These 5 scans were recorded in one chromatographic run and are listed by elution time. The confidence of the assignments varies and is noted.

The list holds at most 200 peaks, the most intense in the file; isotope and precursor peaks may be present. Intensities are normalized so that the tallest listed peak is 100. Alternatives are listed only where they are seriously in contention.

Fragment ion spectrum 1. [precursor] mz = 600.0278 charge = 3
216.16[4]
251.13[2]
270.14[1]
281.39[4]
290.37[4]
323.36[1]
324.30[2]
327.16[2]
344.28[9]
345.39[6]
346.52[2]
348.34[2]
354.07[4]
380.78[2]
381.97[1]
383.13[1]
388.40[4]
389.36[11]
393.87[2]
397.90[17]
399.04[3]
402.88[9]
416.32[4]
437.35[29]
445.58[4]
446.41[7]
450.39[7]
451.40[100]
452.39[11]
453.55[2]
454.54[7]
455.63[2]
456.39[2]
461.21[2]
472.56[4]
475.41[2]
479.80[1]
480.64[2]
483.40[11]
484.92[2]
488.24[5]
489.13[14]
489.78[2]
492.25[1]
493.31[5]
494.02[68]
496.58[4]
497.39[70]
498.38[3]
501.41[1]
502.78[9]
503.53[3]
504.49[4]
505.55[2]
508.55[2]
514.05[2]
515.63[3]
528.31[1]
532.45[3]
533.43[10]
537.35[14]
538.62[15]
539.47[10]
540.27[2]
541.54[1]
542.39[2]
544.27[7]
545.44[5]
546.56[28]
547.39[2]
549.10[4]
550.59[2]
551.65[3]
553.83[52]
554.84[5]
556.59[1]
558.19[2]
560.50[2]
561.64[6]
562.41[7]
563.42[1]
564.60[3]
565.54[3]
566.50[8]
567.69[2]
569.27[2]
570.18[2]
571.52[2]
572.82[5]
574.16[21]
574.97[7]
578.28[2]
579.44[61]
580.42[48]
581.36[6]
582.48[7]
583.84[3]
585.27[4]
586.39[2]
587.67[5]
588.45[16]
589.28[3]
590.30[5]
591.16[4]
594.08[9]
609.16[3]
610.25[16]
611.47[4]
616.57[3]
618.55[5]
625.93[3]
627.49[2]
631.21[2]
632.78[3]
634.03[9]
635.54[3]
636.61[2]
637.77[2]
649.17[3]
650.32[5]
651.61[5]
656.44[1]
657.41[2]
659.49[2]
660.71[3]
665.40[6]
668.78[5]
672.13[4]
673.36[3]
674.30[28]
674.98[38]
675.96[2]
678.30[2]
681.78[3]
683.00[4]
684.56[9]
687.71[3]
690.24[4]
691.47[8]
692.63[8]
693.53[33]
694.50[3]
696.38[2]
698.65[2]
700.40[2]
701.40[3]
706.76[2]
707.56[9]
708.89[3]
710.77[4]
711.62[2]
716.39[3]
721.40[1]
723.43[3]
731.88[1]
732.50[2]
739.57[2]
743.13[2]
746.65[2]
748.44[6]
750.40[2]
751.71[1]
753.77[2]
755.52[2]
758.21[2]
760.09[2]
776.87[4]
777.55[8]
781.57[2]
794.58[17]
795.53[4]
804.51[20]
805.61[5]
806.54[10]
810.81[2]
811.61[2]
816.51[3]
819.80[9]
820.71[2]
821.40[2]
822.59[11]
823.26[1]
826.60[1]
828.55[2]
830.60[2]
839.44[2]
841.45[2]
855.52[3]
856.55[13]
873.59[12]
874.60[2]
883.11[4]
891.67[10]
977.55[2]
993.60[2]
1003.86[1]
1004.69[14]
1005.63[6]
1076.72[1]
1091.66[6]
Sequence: [TMTpro]-N[Deamidated]GTLISISQQK[TMTpro]
Match confidence: 0.95
Next best: none found
Intensity explained: 36% | Precursor neutral mass: 1797.062 Da
Ions assigned:
ion	m/z
y1	451.40
y2	579.44
y3	707.56
y4	794.58
y4^2	397.90
b3	578.28
b4	691.47
b5	804.51
b5^2	402.88
b6	891.67
b7	1004.69
b7^2	502.78
b8	1091.66
b8^2	546.56
b6-H2O	873.59
b6-H2O^2	437.35
b7-H2O^2	494.02
b8-H2O^2	537.35
b10^2 or b4-NH3	674.30
p-H2O^3	594.08
y1 isotope	452.39
y4 isotope	795.53
b5 isotope	805.61
b7 isotope	1005.63

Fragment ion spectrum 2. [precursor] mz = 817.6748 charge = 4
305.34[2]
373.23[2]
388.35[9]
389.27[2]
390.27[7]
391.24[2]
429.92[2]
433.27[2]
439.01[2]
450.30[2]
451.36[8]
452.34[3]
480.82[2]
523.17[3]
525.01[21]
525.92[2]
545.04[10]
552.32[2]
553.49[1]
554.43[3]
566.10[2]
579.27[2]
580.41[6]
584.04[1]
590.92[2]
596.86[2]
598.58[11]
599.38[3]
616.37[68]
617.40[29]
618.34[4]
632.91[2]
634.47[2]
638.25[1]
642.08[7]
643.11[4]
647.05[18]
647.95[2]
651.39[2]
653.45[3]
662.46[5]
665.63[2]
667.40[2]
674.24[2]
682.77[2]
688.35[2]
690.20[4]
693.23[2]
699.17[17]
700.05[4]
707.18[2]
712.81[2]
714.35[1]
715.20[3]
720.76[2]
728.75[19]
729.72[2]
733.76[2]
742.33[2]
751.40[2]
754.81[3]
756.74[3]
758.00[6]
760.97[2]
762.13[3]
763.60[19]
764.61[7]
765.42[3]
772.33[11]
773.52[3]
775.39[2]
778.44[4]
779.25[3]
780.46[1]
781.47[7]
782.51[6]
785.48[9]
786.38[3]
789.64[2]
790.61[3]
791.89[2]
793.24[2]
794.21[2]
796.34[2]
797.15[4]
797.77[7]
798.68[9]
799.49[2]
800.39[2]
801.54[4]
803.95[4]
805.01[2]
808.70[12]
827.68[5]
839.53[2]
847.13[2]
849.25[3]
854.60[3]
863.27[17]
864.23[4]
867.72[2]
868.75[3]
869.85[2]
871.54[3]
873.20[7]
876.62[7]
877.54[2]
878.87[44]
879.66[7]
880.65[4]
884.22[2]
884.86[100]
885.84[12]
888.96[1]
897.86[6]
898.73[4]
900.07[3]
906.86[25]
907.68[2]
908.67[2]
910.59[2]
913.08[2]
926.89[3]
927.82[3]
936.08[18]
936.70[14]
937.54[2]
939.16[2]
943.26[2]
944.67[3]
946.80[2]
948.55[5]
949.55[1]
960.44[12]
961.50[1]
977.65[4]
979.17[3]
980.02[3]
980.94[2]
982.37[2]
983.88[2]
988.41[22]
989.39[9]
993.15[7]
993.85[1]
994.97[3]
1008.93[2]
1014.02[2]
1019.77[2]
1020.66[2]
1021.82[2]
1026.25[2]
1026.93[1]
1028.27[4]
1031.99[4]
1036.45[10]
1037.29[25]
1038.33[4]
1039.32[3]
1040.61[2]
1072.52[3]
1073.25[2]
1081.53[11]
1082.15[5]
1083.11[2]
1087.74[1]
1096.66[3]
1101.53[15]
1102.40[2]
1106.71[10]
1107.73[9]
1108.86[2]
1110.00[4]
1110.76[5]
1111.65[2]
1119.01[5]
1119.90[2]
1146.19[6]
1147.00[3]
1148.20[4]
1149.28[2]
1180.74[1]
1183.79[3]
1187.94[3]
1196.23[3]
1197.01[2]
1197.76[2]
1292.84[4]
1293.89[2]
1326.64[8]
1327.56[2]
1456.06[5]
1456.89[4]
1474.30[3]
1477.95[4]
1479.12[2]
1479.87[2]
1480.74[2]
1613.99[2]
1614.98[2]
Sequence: [TMTpro]-QQTTLTEWYSAQENSFK[TMTpro]PESQR with an M+1 precursor
Match confidence: 0.85
Next best: [TMTpro]-QQTTLTEWYSAQEN[Deamidated]SFK[TMTpro]PESQR, probability 0.10
A deamidated peptide is hard to tell from a heavier isotope of the unmodified one.
Intensity explained: 33% | Precursor neutral mass: 3266.670 Da (M+1 peak)
Ions assigned (top candidate):
ion	m/z
y3	390.27
y5	616.37
y6^2	525.01
y7^2	598.58
y9^2	699.17
y12^2	863.27
y13^2	906.86
y14^2	988.41
y15^2	1081.53
b3	662.46
b4	763.60
b5	876.62
b6	977.65
b7	1106.71
b8	1292.84
b8^2	647.05
b9^2	728.75
b13^2	936.08
b15^2	1036.45
b17^2	1326.64
b11-H2O^2	798.68
y3 isotope	391.24
y5 isotope	617.40
b4 isotope	764.61
b5 isotope	877.54
b8 isotope	1293.89

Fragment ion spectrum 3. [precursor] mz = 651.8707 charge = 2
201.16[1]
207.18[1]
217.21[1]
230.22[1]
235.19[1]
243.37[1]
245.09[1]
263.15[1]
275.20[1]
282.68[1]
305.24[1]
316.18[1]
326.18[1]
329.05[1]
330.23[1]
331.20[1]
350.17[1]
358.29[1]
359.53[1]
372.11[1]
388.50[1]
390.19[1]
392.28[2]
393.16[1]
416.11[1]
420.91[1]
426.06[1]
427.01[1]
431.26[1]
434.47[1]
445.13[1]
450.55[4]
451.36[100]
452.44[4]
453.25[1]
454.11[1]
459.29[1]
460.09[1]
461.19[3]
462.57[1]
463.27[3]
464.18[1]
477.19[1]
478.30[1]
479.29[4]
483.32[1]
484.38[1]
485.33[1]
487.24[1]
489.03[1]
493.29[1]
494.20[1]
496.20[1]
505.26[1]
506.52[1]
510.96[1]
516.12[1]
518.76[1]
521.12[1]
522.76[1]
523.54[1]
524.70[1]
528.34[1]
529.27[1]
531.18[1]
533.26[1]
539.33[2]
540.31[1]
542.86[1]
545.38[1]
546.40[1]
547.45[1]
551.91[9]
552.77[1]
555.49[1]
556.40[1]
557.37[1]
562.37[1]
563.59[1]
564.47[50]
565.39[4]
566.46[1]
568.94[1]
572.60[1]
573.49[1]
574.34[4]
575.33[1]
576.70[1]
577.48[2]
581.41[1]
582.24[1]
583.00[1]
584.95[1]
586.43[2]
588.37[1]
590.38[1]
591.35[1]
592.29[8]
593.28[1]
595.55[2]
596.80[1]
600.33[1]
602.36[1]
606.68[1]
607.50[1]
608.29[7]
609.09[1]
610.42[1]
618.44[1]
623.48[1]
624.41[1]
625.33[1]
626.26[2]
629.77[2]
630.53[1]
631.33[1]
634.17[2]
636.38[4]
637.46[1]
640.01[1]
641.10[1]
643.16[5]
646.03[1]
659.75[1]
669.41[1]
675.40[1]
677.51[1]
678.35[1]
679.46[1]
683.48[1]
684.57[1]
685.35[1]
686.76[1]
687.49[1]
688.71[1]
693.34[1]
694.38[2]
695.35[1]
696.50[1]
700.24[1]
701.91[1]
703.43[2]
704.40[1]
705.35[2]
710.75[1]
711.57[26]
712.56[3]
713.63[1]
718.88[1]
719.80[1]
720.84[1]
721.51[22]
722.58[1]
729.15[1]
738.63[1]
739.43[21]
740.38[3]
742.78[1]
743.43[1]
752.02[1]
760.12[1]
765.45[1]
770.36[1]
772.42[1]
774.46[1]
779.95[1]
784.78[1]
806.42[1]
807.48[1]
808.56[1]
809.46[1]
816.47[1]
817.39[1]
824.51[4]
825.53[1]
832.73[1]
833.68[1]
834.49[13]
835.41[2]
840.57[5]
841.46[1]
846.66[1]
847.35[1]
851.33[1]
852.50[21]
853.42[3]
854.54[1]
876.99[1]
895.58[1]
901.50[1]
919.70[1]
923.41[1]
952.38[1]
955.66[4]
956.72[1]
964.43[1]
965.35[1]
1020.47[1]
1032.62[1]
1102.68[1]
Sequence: ISFDEFIK[TMTpro]
Match confidence: 0.99
Next best: none found
Intensity explained: 73% | Precursor neutral mass: 1301.727 Da
Ions assigned:
ion	m/z
y1	451.36
y2	564.47
y3	711.57
y4	840.57
y5	955.66
y6^2	551.91
y7^2	595.55
b4	463.27
b5	592.29
b6	739.43
b7	852.50
b5-H2O	574.34
b6-H2O	721.51
b7-H2O	834.49
a7	824.51
p-H2O^2	643.16
y1 isotope	452.44
b4 isotope	464.18
y2 isotope	565.39
b5-H2O isotope	575.33
b5 isotope	593.28
y3 isotope	712.56
b6-H2O isotope	722.58
b6 isotope	740.38
b7-H2O isotope	835.41
y4 isotope	841.46
b7 isotope	853.42
y5 isotope	956.72

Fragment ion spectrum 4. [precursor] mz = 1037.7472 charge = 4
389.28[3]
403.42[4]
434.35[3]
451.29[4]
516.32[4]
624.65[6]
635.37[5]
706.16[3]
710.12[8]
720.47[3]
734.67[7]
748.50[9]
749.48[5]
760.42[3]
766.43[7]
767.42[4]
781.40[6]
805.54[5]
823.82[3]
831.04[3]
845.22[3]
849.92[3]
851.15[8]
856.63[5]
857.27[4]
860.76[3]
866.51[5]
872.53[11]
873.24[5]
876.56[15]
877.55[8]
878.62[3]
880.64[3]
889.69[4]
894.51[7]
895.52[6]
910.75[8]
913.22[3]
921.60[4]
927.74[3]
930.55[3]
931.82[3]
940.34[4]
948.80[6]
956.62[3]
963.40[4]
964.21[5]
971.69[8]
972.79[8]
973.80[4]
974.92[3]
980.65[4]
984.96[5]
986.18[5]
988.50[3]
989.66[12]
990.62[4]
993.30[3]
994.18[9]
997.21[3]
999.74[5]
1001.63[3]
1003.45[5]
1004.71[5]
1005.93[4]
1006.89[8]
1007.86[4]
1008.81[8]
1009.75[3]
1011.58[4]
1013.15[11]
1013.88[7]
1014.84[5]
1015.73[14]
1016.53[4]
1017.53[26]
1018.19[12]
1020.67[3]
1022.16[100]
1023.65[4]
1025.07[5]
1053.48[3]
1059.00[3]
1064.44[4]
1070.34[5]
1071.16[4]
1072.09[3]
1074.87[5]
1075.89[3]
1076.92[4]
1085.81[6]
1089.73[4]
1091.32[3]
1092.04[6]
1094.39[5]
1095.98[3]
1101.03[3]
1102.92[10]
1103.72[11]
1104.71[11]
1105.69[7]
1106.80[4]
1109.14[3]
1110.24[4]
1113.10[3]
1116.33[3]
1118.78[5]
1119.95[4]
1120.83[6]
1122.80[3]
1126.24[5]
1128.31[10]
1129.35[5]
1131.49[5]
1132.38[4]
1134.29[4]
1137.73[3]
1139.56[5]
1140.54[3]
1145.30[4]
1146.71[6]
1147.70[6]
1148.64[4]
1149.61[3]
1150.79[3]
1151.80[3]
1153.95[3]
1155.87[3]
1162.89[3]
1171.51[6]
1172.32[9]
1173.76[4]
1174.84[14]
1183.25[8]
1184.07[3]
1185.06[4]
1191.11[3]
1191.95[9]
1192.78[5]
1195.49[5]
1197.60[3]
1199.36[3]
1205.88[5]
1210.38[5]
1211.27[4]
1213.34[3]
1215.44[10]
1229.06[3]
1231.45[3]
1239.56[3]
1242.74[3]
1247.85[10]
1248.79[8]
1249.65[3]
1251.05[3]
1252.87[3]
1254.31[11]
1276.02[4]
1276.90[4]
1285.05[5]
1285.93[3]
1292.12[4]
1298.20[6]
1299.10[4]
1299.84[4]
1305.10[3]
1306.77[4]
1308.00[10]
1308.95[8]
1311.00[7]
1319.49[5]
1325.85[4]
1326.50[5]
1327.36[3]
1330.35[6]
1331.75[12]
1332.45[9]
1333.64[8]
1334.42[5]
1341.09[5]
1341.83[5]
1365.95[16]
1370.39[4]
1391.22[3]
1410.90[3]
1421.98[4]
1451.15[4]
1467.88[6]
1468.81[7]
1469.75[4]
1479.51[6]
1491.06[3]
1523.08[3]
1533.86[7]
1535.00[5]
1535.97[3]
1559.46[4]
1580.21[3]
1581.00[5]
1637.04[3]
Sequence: [TMTpro]-EGSGIGAIDSNLDWSHNFTNM[Oxidation]LGYTDHQFTELTR with an M+1 precursor
Match confidence: 0.40
Next best: [TMTpro]-EGSGIGAIDSNLDWSHN[Deamidated]FTNM[Oxidation]LGYTDHQFTELTR, probability 0.25; [TMTpro]-EGSGIGAIDSNLDWSHNFTNM[Oxidation]LGYTDHQ[Deamidated]FTELTR, probability 0.10; [TMTpro]-EGSGIGAIDSNLDWSHNFTN[Deamidated]M[Oxidation]LGYTDHQFTELTR, probability 0.05; something unlisted, probability 0.20
Precursor neutral mass: 4146.960 Da (M+1 peak)
Ions assigned (top candidate):
ion	m/z
y9	1146.71
y21^2	1308.00
y21^3	872.53
b1	434.35
b5	748.50
b6	805.54
b7	876.56
b8	989.66
b9	1104.71
b13	1533.86
b8-H2O	971.69
b22-H2O^2	1331.75
y18^2 or b18^2	1102.92
y10 or b31-H2O^3	1247.85
b8 isotope	990.62
b9 isotope	1105.69
b13 isotope	1535.00

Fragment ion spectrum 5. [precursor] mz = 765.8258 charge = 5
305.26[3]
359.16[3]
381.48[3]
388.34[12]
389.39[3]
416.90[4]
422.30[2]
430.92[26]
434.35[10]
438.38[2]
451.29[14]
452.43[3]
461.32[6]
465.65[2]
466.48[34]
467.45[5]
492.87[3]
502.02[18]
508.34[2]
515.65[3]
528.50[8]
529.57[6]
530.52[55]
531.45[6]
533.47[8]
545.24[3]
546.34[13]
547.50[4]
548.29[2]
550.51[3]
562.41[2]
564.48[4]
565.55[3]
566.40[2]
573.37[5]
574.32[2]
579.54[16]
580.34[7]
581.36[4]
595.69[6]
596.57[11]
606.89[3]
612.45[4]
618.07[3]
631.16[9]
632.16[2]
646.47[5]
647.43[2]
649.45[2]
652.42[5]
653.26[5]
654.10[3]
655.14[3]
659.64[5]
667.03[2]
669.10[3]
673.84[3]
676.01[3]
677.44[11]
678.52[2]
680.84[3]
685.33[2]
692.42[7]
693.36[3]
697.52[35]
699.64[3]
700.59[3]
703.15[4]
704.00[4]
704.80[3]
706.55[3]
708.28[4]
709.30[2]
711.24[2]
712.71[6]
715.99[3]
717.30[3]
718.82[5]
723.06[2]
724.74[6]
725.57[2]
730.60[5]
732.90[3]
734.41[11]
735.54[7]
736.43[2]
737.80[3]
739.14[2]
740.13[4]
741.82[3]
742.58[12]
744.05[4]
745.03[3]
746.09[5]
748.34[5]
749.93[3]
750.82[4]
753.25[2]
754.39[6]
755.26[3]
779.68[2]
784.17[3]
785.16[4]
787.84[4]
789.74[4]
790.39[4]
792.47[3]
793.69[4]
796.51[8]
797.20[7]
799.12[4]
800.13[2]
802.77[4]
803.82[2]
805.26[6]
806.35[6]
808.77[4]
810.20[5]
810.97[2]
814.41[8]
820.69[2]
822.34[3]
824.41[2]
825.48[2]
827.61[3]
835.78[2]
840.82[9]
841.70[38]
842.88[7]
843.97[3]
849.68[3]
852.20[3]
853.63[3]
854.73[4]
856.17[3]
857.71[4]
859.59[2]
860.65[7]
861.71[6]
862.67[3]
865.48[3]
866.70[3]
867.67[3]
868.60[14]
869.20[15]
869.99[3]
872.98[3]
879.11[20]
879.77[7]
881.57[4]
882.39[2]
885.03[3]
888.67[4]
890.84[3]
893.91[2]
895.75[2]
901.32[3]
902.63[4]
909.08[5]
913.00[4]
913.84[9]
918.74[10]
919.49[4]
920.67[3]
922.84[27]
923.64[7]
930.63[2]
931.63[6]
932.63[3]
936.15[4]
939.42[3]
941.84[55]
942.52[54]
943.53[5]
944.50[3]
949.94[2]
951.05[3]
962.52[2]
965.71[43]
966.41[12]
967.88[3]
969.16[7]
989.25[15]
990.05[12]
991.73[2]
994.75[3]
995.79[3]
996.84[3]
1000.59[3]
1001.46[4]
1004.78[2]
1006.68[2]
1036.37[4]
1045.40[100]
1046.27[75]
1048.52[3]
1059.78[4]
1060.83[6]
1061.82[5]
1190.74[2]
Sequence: [TMTpro]-EVLDVAAGMIK[TMTpro]PGVTTEEIDHAVHLAC[Carbamidomethyl]IAR with an M+1 precursor
Match confidence: 0.30
Next best: something unlisted, probability 0.70
Precursor neutral mass: 3824.093 Da (M+1 peak)
Ions assigned:
ion	m/z
y16^2	918.74
y21^3	879.11
y22^3	922.84
y23^3	941.84
y25^3	989.25
b1	434.35
b5^2	430.92
b6^2	466.48
b8^2	530.52
y19^2 or b15^2	1045.40

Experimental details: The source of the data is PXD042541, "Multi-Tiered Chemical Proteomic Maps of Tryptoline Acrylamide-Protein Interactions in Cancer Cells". Organism: Homo sapiens. The study maps protein targets of stereochemically defined, alkyne-tagged tryptoline acrylamide electrophiles (stereoprobes) in human cancer cells. It combines protein-directed and cysteine-directed activity-based protein profiling of compound-treated cells. Each run appears to combine several compound treatments in one multiplexed sample. Sample conditions: strain: Ramos; material: cells. The enzyme used for digestion was trypsin. Frag. method: CID. Fragment masses are of low resolution, good to about 0.5 m/z.